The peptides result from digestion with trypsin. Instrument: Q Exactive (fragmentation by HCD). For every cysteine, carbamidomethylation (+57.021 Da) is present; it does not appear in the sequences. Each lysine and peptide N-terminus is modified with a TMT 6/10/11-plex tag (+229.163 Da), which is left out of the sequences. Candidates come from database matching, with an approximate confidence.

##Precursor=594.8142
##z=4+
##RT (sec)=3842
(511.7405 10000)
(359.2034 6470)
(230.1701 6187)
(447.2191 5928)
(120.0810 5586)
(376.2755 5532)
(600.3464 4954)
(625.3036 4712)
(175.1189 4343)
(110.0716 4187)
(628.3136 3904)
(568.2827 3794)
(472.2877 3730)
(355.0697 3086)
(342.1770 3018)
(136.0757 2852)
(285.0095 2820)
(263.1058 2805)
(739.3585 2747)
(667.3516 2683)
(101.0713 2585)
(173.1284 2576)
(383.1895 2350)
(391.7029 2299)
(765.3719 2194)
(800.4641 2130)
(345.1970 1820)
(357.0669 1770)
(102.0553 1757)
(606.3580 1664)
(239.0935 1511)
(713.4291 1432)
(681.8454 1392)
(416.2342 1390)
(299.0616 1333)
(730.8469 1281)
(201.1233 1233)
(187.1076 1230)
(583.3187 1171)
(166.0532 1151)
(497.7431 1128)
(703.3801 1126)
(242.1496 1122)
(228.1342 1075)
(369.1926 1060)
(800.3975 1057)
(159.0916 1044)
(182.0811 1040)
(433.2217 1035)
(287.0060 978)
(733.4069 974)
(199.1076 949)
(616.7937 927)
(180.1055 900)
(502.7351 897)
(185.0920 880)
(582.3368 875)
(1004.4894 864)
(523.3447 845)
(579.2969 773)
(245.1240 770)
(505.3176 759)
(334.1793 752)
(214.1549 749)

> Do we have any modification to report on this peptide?
No, there is none to report.

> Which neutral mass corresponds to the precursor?
2375.228 Da. Working: subtract the proton mass 1.00728 from the m/z, then multiply by 4.

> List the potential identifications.
DAPDHQELNLDVSLQLPSR (very strong, 99%)

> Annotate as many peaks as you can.
101.0713: immonium Q, 102.0553: immonium E, 110.0716: immonium H, 173.1284: internal SL-CO, 175.1189: y1, 180.1055: y3++, 185.0920: internal PS, 187.1076: internal VS, 201.1233: internal SL, 214.1549: internal LQ-CO, 228.1342: y4-NH3++, 230.1701: whole tag, 242.1496: internal LQ, 245.1240: y2-NH3, 342.1770: y3-NH3, 345.1970: b1, 359.2034: y3, 383.1895: b5++, 416.2342: b2, 447.2191: b6++, 472.2877: y4, 502.7351: b7-H2O++, 511.7405: b7++, 568.2827: b8++, 582.3368: y5-H2O, 583.3187: y5-NH3, 600.3464: y5, 616.7937: b9-NH3++, 625.3036: b9++, 628.3136: b4, 681.8454: b10++, 713.4291: y6, 730.8469: b11-NH3++, 733.4069: y13-H2O++, 739.3585: b11++, 765.3719: b5, 800.4641: y7

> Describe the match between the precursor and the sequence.
The m/z calculates to 594.8144, so the error is -0.3 ppm.

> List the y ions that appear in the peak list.
y1, y3, y4, y5, y6 and y7.

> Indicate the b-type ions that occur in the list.
b1, b2, b4, b5, b6, b7, b8, b9, b10 and b11.